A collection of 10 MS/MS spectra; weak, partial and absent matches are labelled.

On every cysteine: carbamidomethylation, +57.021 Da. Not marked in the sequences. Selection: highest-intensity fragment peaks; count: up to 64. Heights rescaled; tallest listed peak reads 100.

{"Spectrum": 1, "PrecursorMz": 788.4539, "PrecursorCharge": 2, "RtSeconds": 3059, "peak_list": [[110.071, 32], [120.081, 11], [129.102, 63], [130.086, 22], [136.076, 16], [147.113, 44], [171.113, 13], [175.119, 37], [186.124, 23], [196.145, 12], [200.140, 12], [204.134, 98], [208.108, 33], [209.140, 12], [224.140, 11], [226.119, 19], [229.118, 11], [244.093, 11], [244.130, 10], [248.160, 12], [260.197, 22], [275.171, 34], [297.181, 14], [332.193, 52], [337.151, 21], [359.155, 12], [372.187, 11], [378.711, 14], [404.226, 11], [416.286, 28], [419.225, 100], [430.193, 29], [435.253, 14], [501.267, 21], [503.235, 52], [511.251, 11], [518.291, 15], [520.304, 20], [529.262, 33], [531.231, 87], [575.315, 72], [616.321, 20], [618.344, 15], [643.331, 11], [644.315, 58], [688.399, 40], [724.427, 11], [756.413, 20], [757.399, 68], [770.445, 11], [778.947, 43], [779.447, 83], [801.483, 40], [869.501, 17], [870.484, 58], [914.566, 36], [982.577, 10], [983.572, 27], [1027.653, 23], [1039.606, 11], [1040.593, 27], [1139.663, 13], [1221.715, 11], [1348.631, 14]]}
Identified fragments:
m/z 147.113: y1
m/z 204.134: y2
m/z 275.171: y3
m/z 332.193: y4
m/z 419.225: y5
m/z 518.291: y6
m/z 575.315: y7
m/z 688.399: y8
m/z 801.483: y9
m/z 914.566: y10
m/z 1027.653: y11
m/z 226.119: b2
m/z 129.102: y1-H2O
m/z 130.086: y1-NH3
m/z 186.124: y2-H2O
m/z 501.267: y6-NH3
m/z 208.108: b2-H2O
m/z 337.151: b3-NH3
m/z 531.231: b5-NH3
m/z 643.331: b6-H2O
m/z 644.315: b6-NH3
m/z 756.413: b7-H2O
m/z 757.399: b7-NH3
m/z 869.501: b8-H2O
m/z 870.484: b8-NH3
m/z 435.253: b8-H2O++
m/z 982.577: b9-H2O
m/z 983.572: b9-NH3
m/z 1039.606: b10-H2O
m/z 1040.593: b10-NH3
m/z 520.304: b10-H2O++
m/z 1139.663: b11-NH3
m/z 778.947: prec-H2O++
m/z 779.447: prec-NH3++
m/z 171.113: int(IG)
m/z 244.130: int(GVS)
m/z 110.071: imm H
Peptide: QPQGHLLLIGVSGAGK picked at isotope +1 [90%]
Backbone bonds with an ion: 12 of 15; Protein's organism: Homo sapiens

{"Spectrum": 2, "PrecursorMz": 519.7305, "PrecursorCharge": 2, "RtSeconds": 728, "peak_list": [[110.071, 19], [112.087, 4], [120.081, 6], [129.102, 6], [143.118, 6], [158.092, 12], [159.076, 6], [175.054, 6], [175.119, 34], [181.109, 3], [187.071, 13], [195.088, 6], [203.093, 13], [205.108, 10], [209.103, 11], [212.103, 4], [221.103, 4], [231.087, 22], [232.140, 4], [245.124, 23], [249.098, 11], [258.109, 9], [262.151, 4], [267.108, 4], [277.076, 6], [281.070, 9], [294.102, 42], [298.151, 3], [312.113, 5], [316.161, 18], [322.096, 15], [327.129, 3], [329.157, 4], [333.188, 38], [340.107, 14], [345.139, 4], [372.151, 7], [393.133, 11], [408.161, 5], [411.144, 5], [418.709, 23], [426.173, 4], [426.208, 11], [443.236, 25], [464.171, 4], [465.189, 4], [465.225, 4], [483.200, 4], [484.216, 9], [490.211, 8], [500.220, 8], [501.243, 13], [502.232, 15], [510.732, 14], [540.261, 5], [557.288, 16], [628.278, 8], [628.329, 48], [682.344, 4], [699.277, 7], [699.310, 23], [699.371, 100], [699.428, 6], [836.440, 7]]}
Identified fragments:
m/z 175.119: y1
m/z 232.140: y2
m/z 443.236: y4
m/z 418.709: y8++
m/z 340.107: b2
m/z 411.144: b3
m/z 158.092: y1-NH3
m/z 329.157: y3-NH3
m/z 426.208: y4-NH3
m/z 322.096: b2-H2O
m/z 393.133: b3-H2O
m/z 464.171: b4-H2O
m/z 175.054: a1
m/z 312.113: a2
m/z 110.071: imm H
m/z 112.087: imm R-NH3
Peptide: (ac)-CHAANPNGR [99%]
Backbone bonds with an ion: 6 of 8; Protein's organism: Homo sapiens

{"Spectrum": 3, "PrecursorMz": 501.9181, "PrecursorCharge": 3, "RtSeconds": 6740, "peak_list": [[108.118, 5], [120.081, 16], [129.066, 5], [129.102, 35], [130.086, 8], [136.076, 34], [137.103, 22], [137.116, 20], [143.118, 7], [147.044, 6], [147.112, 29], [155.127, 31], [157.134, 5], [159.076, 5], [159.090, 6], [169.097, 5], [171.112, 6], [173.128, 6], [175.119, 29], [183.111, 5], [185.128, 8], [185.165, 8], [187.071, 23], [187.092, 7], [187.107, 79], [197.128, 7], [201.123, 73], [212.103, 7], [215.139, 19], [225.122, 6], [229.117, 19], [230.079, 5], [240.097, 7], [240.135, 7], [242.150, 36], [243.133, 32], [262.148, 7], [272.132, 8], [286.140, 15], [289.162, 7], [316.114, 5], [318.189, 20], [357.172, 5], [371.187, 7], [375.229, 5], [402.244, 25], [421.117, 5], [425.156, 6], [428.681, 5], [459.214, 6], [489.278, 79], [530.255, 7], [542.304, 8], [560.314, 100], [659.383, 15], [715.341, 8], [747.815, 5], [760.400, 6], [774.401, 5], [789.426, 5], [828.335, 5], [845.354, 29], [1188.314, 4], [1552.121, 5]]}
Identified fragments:
m/z 175.119: y1
m/z 289.162: y2
m/z 402.244: y3
m/z 489.278: y4
m/z 560.314: y5
m/z 659.383: y6
m/z 774.401: y7
m/z 459.214: b4
m/z 530.255: b5
m/z 845.354: b8
m/z 272.132: y2-NH3
m/z 542.304: y5-H2O
m/z 828.335: b8-NH3
m/z 286.140: int(ADV)
m/z 316.114: int(DAE)
Peptide: (carb)-KATDAEADVASLNR [99%]
Backbone bonds with an ion: 9 of 13

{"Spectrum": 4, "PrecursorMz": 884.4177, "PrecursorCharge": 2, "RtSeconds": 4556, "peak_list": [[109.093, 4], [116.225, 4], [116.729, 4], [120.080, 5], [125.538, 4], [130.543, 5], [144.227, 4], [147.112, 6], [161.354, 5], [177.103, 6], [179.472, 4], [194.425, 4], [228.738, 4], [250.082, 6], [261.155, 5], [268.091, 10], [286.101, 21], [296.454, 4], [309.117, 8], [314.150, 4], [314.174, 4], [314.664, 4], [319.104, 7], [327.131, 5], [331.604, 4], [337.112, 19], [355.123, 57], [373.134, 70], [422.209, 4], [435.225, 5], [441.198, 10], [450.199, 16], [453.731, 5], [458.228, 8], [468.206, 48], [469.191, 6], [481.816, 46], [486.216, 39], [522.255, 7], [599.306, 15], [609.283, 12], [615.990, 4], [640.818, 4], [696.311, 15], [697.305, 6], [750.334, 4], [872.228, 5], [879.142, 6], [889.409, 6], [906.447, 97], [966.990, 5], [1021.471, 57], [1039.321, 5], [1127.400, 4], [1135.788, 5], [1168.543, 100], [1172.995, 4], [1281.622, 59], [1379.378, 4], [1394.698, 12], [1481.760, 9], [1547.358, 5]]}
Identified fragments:
m/z 147.112: y1
m/z 261.155: y2
m/z 435.225: y4
m/z 522.255: y5
m/z 609.283: y6
m/z 696.311: y7
m/z 906.447: y9
m/z 453.731: y9++
m/z 1021.471: y10
m/z 1168.543: y11
m/z 1281.622: y12
m/z 1394.698: y13
m/z 1481.760: y14
m/z 889.409: y9-NH3
m/z 120.080: imm F
Peptide: (carb)-ENSLLFDPLSSSSSNK [99%]
Backbone bonds with an ion: 12 of 15; Protein's organism: Homo sapiens

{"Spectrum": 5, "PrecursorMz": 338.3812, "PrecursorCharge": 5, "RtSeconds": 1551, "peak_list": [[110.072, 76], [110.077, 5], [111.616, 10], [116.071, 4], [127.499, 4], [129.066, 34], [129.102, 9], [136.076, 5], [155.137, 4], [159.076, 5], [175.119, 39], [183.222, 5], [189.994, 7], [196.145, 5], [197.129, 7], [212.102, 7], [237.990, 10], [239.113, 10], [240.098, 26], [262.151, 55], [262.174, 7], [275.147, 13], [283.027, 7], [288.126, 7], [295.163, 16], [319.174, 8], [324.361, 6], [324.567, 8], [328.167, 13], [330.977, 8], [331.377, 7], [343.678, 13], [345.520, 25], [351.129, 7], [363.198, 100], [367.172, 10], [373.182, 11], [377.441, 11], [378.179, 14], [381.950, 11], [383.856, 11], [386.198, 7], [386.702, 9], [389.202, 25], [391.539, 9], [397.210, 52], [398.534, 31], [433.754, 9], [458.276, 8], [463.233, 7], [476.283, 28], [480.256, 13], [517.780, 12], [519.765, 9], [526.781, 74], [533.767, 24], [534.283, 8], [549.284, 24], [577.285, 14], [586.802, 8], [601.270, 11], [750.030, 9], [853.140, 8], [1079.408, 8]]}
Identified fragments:
m/z 175.119: y1
m/z 262.151: y2
m/z 363.198: y3
m/z 476.283: y4
m/z 433.754: y7++
m/z 526.781: y9++
m/z 397.210: y10+++
m/z 458.276: y4-H2O
m/z 517.780: y9-H2O++
m/z 586.802: y10-NH3++
m/z 239.113: b2-H2O
m/z 240.098: b2-NH3
m/z 367.172: b3-H2O
m/z 480.256: b4-H2O
m/z 110.072: imm H
Peptide: QQQLHGERPHLTSR picked at isotope +1 [90%]
Backbone bonds with an ion: 7 of 13; Protein's organism: Homo sapiens

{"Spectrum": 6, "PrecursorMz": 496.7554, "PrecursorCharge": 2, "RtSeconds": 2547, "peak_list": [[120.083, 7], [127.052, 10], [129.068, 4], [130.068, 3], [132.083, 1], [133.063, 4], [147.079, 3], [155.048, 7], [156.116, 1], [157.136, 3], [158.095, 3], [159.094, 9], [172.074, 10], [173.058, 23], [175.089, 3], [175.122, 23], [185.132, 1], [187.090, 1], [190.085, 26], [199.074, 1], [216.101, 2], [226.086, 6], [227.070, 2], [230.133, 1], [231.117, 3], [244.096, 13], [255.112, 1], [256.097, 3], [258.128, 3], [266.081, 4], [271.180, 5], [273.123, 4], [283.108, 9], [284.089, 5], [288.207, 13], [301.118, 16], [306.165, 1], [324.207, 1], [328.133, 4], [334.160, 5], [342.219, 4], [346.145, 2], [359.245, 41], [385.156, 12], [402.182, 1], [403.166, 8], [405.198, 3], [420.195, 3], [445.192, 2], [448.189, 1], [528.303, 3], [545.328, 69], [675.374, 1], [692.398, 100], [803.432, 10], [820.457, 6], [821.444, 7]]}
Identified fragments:
m/z 175.122: y1
m/z 288.207: y2
m/z 359.245: y3
m/z 545.328: y4
m/z 692.398: y5
m/z 821.444: y6
m/z 172.074: b2
m/z 301.118: b3
m/z 448.189: b4
m/z 158.095: y1-NH3
m/z 271.180: y2-NH3
m/z 342.219: y3-NH3
m/z 528.303: y4-NH3
m/z 675.374: y5-NH3
m/z 803.432: y6-H2O
m/z 155.048: b2-NH3
m/z 283.108: b3-H2O
m/z 284.089: b3-NH3
m/z 273.123: a3
m/z 420.195: a4
m/z 157.136: int(AI-CO)
m/z 185.132: int(AI)
m/z 216.101: int(NE-CO)
m/z 226.086: int(NE-H2O)
m/z 230.133: int(WA-CO)
m/z 244.096: int(NE)
m/z 258.128: int(WA)
m/z 306.165: int(FW-CO)
m/z 334.160: int(FW)
m/z 405.198: int(FWA)
m/z 120.083: imm F
m/z 159.094: imm W
Peptide: GNEFWAIR [40%] / GN(deam)QFWAIR [35%] / GNQ(deam)FWAIR [20%]

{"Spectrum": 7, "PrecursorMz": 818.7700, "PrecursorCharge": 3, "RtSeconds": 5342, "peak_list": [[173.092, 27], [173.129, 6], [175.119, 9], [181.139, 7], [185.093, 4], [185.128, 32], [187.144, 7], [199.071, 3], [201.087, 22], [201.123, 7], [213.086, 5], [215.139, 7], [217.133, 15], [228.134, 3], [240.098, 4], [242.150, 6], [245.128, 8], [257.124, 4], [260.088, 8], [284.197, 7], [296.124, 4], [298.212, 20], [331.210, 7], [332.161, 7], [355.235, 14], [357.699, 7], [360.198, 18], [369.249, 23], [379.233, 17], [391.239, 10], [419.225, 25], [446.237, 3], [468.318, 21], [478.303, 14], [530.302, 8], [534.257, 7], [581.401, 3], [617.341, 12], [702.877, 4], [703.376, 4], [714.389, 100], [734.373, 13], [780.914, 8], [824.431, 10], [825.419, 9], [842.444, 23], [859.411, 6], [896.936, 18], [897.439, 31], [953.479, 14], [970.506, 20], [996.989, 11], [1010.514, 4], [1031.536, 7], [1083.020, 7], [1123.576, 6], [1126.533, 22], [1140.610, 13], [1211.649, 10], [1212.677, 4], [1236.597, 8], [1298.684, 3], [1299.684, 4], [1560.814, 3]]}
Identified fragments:
m/z 175.119: y1
m/z 360.198: y3
m/z 530.302: y5
m/z 617.341: y6
m/z 714.389: y7
m/z 357.699: y7++
m/z 842.444: y8
m/z 970.506: y9
m/z 1140.610: y11
m/z 1211.649: y12
m/z 1298.684: y13
m/z 185.128: b2
m/z 298.212: b3
m/z 369.249: b4
m/z 468.318: b5
m/z 581.401: b6
m/z 824.431: y8-H2O
m/z 825.419: y8-NH3
m/z 953.479: y9-NH3
m/z 1123.576: y11-NH3
m/z 173.129: int(LS-CO)
m/z 185.093: int(PS)
m/z 201.123: int(LS)
m/z 228.134: int(GIG)
m/z 242.150: int(LQ)
m/z 257.124: int(QQ)
m/z 284.197: int(IAV)
m/z 1299.684: y13 M+1
Peptide: AIIAVLSTEEQSAGLQQPSGIGQR picked at isotope +1 [60%] / AIIAVLSTEEQ(deam)SAGLQQPSGIGQR [30%]
Protein's organism: Homo sapiens

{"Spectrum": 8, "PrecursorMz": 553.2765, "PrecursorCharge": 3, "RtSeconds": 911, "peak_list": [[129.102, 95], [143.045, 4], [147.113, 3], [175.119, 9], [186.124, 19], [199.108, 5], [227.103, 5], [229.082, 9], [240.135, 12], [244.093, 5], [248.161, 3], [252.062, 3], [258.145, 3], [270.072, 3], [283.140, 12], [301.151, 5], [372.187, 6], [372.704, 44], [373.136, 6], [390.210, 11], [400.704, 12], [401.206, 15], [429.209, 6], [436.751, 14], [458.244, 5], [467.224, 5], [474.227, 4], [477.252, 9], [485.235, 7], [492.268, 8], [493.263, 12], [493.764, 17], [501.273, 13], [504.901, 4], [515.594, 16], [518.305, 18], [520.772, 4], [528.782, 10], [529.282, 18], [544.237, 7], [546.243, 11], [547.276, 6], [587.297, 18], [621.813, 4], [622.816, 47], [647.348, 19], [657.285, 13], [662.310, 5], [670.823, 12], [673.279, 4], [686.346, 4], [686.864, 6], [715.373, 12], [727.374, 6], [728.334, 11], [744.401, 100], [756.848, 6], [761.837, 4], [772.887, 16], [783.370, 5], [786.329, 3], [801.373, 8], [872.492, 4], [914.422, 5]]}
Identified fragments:
m/z 175.119: y1
m/z 390.210: y3
m/z 518.305: y4
m/z 647.348: y5
m/z 744.401: y6
m/z 372.704: y6++
m/z 872.492: y7
m/z 436.751: y7++
m/z 501.273: y8++
m/z 587.297: y10++
m/z 622.816: y11++
m/z 686.864: y12++
m/z 458.244: y12+++
m/z 715.373: y13++
m/z 477.252: y13+++
m/z 772.887: y14++
m/z 515.594: y14+++
m/z 229.082: b2
m/z 485.235: b5
m/z 657.285: b7
m/z 786.329: b8
m/z 914.422: b9
m/z 727.374: y6-NH3
m/z 492.268: y8-H2O++
m/z 467.224: b5-H2O
m/z 547.276: prec-H2O+++
m/z 186.124: int(GK)
m/z 199.108: int(PE-CO)
m/z 227.103: int(PE)
m/z 240.135: int(EK-H2O)
m/z 244.093: int(AGD)
m/z 258.145: int(EK)
m/z 301.151: int(DGK)
m/z 372.187: int(DGKA)
m/z 373.136: int(AGDE)
Peptide: (ac)-ADGKAGDEKPEKSQR [99%]
Backbone bonds with an ion: 12 of 14; Protein's organism: Homo sapiens

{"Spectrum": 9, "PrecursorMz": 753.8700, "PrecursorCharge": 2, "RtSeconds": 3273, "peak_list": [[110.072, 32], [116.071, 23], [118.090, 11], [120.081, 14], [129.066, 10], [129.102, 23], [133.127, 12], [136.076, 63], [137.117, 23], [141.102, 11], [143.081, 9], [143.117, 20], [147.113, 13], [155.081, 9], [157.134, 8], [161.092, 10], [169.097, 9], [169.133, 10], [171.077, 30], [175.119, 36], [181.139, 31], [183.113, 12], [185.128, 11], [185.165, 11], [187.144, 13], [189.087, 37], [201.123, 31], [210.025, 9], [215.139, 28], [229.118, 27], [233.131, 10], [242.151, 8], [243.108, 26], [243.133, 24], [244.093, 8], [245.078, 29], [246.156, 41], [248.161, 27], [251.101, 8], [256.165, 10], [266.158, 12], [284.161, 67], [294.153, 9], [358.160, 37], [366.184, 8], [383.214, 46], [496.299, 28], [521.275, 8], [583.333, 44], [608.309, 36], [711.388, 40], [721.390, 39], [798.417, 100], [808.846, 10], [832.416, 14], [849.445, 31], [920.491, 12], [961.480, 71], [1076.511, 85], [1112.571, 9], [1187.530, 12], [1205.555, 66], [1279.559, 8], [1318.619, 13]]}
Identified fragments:
m/z 175.119: y1
m/z 246.156: y2
m/z 383.214: y3
m/z 496.299: y4
m/z 583.333: y5
m/z 711.388: y6
m/z 798.417: y7
m/z 961.480: y8
m/z 1076.511: y9
m/z 1205.555: y10
m/z 189.087: b2
m/z 366.184: y3-NH3
m/z 1187.530: y10-H2O
m/z 171.077: b2-H2O
m/z 284.161: b3-H2O
m/z 161.092: a2
m/z 183.113: int(SL-H2O)
m/z 187.144: int(TL-CO)
m/z 201.123: int(SL)
m/z 215.139: int(TL)
m/z 243.133: int(LE)
m/z 245.078: int(ED)
m/z 251.101: int(YS)
m/z 358.160: int(LED)
m/z 110.072: imm H
m/z 136.076: imm Y
Peptide: STLEDYSQSLHAR [99%]
Backbone bonds with an ion: 11 of 12; Protein's organism: Homo sapiens

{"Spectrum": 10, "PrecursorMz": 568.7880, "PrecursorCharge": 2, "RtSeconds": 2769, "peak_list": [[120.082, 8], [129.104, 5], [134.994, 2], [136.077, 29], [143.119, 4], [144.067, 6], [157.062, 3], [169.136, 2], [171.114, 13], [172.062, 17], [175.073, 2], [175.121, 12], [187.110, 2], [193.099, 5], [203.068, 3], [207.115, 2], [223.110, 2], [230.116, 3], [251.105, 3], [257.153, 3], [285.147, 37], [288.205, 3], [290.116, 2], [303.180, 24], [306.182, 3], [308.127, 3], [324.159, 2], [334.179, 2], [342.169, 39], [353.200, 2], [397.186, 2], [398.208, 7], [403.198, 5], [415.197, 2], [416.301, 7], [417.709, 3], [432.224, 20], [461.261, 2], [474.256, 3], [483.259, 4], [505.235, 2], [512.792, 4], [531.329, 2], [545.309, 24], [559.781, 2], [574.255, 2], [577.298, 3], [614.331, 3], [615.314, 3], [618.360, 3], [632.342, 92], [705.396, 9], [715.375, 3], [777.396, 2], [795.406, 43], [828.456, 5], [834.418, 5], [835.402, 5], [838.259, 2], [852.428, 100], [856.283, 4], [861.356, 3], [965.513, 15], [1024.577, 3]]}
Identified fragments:
m/z 175.121: y1
m/z 303.180: y2
m/z 432.224: y3
m/z 545.309: y4
m/z 632.342: y5
m/z 795.406: y6
m/z 398.208: y6++
m/z 852.428: y7
m/z 965.513: y8
m/z 483.259: y8++
m/z 172.062: b1
m/z 285.147: b2
m/z 342.169: b3
m/z 505.235: b4
m/z 415.197: y3-NH3
m/z 614.331: y5-H2O
m/z 615.314: y5-NH3
m/z 777.396: y6-H2O
m/z 834.418: y7-H2O
m/z 835.402: y7-NH3
m/z 417.709: y7-H2O++
m/z 474.256: y8-H2O++
m/z 324.159: b3-H2O
m/z 574.255: b5-H2O
m/z 144.067: a1
m/z 257.153: a2
m/z 559.781: prec-H2O++
m/z 143.119: int(LG-CO)
m/z 171.114: int(LG)
m/z 223.110: int(YS-CO)
m/z 251.105: int(YS)
m/z 290.116: int(GYS-H2O)
m/z 308.127: int(GYS)
m/z 334.179: int(LGY)
m/z 136.077: imm Y
Peptide: (ac)-ELGYSLEQR [99%]
Backbone bonds with an ion: 8 of 8

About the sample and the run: Sample source (organism): Homo sapiens. The peptides come from proteins digested with trypsin. Which fragmentation method? HCD.